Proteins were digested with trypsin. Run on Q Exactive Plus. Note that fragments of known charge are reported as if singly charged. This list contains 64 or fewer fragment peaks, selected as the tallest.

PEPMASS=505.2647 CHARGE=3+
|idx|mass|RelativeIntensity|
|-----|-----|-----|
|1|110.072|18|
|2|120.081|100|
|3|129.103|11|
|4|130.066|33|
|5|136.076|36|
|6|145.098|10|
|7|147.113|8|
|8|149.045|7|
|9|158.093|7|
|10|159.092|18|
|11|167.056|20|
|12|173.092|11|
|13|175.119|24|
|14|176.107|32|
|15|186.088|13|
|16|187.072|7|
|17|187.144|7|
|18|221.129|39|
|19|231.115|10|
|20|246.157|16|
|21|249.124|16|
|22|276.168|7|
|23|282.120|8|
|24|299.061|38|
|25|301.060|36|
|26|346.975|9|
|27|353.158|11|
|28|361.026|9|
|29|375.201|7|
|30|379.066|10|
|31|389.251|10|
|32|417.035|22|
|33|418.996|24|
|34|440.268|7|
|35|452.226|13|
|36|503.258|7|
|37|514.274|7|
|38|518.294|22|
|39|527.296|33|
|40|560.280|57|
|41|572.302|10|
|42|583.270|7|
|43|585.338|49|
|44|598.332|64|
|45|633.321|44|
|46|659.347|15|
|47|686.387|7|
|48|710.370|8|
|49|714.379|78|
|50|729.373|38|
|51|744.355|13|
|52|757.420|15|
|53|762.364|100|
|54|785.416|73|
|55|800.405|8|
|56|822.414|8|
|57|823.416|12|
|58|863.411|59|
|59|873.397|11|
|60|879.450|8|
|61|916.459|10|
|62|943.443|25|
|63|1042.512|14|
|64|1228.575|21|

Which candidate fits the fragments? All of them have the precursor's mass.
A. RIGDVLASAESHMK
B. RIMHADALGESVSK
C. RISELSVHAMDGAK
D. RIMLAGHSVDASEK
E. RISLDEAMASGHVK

Candidate E.

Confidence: 0.99
Peak labels:
| m/z | ion |
|---|---|
| 110.07 | immonium H |
| 129.10 | y1-H2O |
| 147.11 | y1 |
| 282.12 | internal SGH |
| 353.16 | internal ASGH |
| 527.30 | y5 |
| 585.34 | b5 |
| 598.33 | y6 |
| 686.39 | a6 |
| 714.38 | b6 |
| 729.37 | y7 |
| 757.42 | a7 |
| 785.42 | b7 |
| 800.41 | y8 |
| 916.46 | b8 |